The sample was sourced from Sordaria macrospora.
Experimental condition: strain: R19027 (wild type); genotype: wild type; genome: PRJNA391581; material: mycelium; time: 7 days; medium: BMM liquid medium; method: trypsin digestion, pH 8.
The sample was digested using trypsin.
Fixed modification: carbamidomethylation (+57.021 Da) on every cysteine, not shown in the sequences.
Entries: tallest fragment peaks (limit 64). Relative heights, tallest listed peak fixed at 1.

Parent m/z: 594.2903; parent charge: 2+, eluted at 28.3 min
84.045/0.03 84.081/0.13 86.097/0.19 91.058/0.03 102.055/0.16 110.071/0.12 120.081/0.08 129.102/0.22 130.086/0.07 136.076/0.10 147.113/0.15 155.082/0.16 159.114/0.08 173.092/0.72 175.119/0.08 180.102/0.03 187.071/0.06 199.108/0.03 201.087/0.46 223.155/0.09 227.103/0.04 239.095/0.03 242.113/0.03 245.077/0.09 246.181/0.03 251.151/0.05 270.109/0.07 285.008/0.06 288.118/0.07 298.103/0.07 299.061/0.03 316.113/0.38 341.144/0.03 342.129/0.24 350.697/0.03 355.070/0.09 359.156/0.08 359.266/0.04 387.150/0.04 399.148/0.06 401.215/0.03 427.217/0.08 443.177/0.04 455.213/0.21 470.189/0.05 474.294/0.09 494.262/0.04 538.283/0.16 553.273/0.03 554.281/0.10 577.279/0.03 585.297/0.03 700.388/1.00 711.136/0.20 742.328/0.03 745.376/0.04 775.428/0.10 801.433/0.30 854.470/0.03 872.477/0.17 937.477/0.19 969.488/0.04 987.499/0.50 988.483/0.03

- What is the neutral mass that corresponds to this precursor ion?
  1186.566 Da, the result of (m/z minus 1.00728) times 2.

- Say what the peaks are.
  immonium E-H2O 84.045, immonium K-NH3 84.081, immonium L/I 86.097, immonium E 102.055, y1-H2O 129.102, y1-NH3 130.086, y1 147.113, a2 173.092, int(DA) 187.071, int(TP) 199.108, b2 201.087, int(PE) 227.103, int(ED) 245.077, y2 246.181, a3 288.118, b3-H2O 298.103, b3 316.113, int(PED) 342.129, y6++ 350.697, a4 359.156, y3 359.266, b4 387.150, int(TPED) 443.177, int(PEDI) 455.213, b5-H2O 470.189, y4 474.294, int(PEDIV) 554.281, y6 700.388, y7 801.433, y8-H2O 854.470, y8 872.477, y9-H2O 969.488, y9 987.499

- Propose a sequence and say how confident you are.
  - AEDATPEDIVK: probable